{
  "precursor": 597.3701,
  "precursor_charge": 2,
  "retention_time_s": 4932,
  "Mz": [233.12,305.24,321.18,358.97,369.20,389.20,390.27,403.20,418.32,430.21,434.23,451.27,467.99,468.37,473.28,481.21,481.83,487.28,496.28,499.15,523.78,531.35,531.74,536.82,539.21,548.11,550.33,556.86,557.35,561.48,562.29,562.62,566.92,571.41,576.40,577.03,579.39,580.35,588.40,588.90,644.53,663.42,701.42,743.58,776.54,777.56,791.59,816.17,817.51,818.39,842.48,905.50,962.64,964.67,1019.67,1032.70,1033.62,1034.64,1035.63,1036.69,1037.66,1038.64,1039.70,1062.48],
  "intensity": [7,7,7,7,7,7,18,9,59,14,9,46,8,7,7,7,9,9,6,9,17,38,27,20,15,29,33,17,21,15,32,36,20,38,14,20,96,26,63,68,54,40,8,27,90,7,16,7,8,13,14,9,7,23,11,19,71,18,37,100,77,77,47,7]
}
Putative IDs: {"[TMTpro]-ILLFNNR": 0.99}
PTMs: a TMTpro tag on the N-terminus; Calculated monoisotopic mass: 1192.7253 Da; Precursor mass error: +0.3 ppm; Bond coverage: 6 of 6; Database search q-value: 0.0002; Precursor neutral mass: 1192.726 Da; Residues the ladder does not order: none
Ion assignments:
* 403.20 = y3
* 550.33 = y4
* 663.42 = y5
* 776.54 = y6
* 418.32 = b1
* 531.35 = b2
* 644.53 = b3
* 791.59 = b4
* 905.50 = b5
* 1019.67 = b6
* 390.27 = a1
* 588.40 = prec-H2O²⁺
* 777.56 = y6 iso1

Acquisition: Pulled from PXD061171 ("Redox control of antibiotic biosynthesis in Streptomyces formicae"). Sample organism: Streptomyces formicae. Sample details: material: whole-cell biomass; medium: SFM agar; time: 5 days growth. The proteins underwent trypsin digestion. Fragment spectra were generated by CID and measured on Orbitrap Eclipse. MS2 resolution: low (0.5 m/z tolerance).